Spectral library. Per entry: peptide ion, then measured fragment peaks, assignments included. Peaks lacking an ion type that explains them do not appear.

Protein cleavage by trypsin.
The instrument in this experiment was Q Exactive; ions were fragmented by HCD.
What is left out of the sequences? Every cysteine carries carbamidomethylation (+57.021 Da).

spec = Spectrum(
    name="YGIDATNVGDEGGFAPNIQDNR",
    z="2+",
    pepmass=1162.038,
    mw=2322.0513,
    mzs=np.array([175.119,186.124,187.071,212.103,214.119,216.098,221.092,270.109,272.136,286.140,287.135,288.120,289.162,357.177,386.204,402.162,404.189,431.193,449.204,514.235,515.219,532.248,568.274,603.278,621.289,645.332,718.305,742.349,759.373,817.376,834.398,839.400,856.428,910.440,927.465,1074.534,1131.556,1188.577,1299.609,1317.620,1432.649,1472.648,1489.669,1588.735,1685.757,1702.780,1803.830,1874.864]),
    intensities=np.array([12,4,4,5,4,6,9,4,9,8,3,5,67,4,4,4,13,4,11,5,4,29,6,8,4,9,6,5,5,4,6,12,100,4,38,12,17,41,7,43,13,9,84,18,5,18,11,5]),
    annotation=["y1+","int. NV-CO","int. DA","int. PN","int. NV","int. TN","b2+","int. DAT-H2O","y2-NH3+","int. GID","int. ATN","int. DAT","y2+","int. IQD","int. ATNV","int. DATN","y3+","b4-H2O+","b4+","y4-H2O+","y4-NH3+","y4+","int. PNIQD","b6-H2O+","b6+","y5+","b7-NH3+","y6-NH3+","y6+","b8-NH3+","b8+","y7-NH3+","y7+","y8-NH3+","y8+","y9+","y10+","y11+","y12-H2O+","y12+","y13+","y14-NH3+","y14+","y15+","y16-NH3+","y16+","y17+","y18+"]
)
P(correct): 0.99